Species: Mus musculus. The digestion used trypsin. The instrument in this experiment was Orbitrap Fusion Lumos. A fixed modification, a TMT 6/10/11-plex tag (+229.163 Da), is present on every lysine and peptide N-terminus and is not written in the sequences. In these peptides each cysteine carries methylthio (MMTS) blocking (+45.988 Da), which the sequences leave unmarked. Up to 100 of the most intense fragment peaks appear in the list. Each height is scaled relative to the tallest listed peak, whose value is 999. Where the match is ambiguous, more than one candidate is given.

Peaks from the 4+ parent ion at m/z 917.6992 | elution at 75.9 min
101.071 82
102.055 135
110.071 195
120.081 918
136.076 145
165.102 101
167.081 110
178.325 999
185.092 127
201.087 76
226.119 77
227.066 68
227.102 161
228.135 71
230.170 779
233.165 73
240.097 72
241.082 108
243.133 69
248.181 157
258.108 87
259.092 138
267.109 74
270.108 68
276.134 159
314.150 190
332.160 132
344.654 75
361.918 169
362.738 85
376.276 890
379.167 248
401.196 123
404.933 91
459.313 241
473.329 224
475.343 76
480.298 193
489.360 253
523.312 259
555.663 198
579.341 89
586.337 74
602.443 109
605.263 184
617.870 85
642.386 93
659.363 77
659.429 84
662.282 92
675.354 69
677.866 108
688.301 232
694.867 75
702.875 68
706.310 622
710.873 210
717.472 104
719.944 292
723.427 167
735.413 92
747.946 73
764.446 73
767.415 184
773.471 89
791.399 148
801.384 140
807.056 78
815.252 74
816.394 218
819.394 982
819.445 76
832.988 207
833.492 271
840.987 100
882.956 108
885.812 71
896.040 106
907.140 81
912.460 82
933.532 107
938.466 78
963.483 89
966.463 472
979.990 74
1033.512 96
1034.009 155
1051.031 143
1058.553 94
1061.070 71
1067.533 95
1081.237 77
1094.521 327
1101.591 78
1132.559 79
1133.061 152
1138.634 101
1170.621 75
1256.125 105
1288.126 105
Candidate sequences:
1. CPETLFQPSFIGM(ox)ESAGIHETTYNSIM(ox)K | probable, 90%
Chemical formula: C155[13C]8H253N35[15N]2O50S4; Monoisotopic mass: 3666.7484 Da; Bonds covered: 11 of 27; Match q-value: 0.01; Precursor neutral mass: 3666.768 Da
Assigned peaks: 819.39 -> b5 | 120.08 -> immonium F | 376.28 -> y1 | 230.17 -> tag ion | 706.31 -> b4 | 966.46 -> b6 | 1094.52 -> b7 | 523.31 -> y2 | 379.17 -> b1 | 459.31 -> y2-CH4SO | 688.30 -> b4-H2O | 110.07 -> immonium H | 314.15 -> internal PSF-H2O | 605.26 -> b3 | 723.43 -> y4 | 791.40 -> a5 | 136.08 -> immonium Y | 801.38 -> b5-H2O | 102.06 -> immonium E | 332.16 -> internal PSF | 1138.63 -> y8-CH4SO | 963.48 -> y15^2+ | 773.47 -> y5-CH4SO | 659.43 -> y4-CH4SO | 101.07 -> immonium Q | 1101.59 -> y7 | 938.47 -> a6